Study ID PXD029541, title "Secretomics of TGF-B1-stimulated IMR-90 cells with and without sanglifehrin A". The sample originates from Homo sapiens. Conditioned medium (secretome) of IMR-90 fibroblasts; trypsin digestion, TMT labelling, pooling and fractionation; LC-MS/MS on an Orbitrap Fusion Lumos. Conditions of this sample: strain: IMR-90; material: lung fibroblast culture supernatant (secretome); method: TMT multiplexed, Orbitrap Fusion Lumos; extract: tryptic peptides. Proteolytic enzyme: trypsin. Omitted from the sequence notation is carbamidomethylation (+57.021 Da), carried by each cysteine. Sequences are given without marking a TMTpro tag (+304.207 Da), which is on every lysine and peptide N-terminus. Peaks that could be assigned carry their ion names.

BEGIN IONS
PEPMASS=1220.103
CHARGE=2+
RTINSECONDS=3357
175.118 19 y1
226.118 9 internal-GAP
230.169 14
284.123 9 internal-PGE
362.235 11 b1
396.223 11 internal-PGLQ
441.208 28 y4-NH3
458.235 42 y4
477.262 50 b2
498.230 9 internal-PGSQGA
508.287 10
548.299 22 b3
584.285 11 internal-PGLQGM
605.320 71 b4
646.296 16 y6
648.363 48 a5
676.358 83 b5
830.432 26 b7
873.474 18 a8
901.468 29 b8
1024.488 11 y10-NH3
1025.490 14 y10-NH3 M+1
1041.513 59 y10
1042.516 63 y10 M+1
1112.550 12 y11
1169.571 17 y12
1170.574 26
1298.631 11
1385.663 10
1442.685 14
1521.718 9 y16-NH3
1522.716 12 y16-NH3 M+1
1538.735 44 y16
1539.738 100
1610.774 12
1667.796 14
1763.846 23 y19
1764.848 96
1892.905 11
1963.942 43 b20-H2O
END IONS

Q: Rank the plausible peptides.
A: GDAGAPGAPGSQGAPGLQGMPGER
How sure: very high
Runners-up: none in contention

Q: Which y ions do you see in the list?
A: y1, y4, y6, y10, y11, y12, y16 and y19.